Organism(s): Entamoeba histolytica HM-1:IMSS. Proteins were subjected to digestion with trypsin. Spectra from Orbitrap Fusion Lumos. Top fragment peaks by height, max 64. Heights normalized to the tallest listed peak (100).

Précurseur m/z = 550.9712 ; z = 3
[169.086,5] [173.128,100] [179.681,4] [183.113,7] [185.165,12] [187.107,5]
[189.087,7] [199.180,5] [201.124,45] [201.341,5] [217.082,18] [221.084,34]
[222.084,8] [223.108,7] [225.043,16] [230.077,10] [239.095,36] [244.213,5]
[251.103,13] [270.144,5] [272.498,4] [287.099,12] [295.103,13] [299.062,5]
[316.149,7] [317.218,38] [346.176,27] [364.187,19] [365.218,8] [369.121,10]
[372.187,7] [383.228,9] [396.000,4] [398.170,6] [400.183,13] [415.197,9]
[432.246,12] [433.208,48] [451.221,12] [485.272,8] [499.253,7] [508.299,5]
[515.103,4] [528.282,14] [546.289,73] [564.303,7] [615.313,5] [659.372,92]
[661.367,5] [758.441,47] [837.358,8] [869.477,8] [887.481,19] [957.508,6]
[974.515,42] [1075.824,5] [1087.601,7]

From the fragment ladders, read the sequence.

The neutral mass calculated from the precursor m/z 550.9712 and charge 3+ is 1649.892 Da.

Here is the y series, read from the C-terminus and starting from water plus a proton (19.018):
y ion 317.218: +298.200 = an open gap
y ion 432.246: +115.028 = D
y ion 546.289: +114.043 = N
y ion 659.372: +113.083 = L/I
y ion 758.441: +99.069 = V
y ion 887.481: +129.040 = E
y ion 974.515: +87.034 = S
y ion 1087.601: +113.086 = L/I
Last y ion to whole peptide (MH+): 563.30 = an open gap

b ladder, read from the N-terminal end, beginning with a proton (1.007):
b2 201.124: +200.117 = perhaps L/I + S, or T + V (order unknown)
b3 364.187: +163.063 = Y
b4 451.221: +87.034 = S
b5 564.303: +113.082 = L/I

Partial sequence: [200.117]YSLLSEVLND[298.200]. Mass does not tell L from I, so L stands for either.

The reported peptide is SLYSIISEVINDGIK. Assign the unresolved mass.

200.117 = SL (calculated 200.116)
298.200 = GIK (calculated 298.200)
Calculated mass 1649.888 Da; observed 1649.892 Da.

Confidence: 99%
Identified fragments: a2 at 173.13 | b2-18 at 183.11 | int SE-28 at 189.09 | b2 at 201.12 | int SE at 217.08 | int YS-28 at 223.11 | int ND at 230.08 | int YS at 251.10 | int NDG at 287.10 | int SEV at 316.15 | y3 at 317.22 | b3-18 at 346.18 | b3 at 364.19 | int INDG at 400.18 | y4 at 432.25 | b4-18 at 433.21 | b4 at 451.22 | y5-18 at 528.28 | y5 at 546.29 | b5 at 564.30 | y6 at 659.37 | y7 at 758.44 | y8-18 at 869.48 | y8 at 887.48 | y9 at 974.52 | y10 at 1087.60